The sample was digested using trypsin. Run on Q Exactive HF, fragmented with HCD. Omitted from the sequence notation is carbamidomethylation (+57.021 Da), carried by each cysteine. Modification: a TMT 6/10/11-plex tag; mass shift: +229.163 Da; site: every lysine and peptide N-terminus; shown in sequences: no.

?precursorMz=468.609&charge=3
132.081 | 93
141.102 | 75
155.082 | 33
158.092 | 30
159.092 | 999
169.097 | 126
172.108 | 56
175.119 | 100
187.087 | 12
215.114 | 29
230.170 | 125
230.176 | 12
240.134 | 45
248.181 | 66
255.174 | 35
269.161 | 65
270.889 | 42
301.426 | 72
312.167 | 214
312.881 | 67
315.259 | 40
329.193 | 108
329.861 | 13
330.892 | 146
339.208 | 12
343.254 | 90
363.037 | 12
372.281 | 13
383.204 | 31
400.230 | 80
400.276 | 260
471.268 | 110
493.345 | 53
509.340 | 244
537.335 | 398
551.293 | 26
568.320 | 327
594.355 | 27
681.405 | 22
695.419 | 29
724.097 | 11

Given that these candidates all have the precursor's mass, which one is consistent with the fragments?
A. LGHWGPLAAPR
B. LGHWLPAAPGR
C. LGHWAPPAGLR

B, peptide LGHWLPAAPGR. b and y ions matched: 6 for A, 9 for B and 5 for C.

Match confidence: high
What each peak is: {"159.092": "imm W", "537.335": "b3", "568.320": "y6", "400.276": "b2", "509.340": "a3", "312.167": "y3-NH3", "169.097": "int. PA", "230.170": "cleaved tag", "471.268": "y5", "329.193": "y3", "175.119": "y1", "343.254": "b1", "400.230": "y4", "141.102": "int. PA-CO", "240.134": "int. PAA", "315.259": "a1", "155.082": "int. PG", "383.204": "y4-NH3", "158.092": "y1-NH3", "215.114": "y2-NH3", "551.293": "y6-NH3", "681.405": "y7", "372.281": "a2"}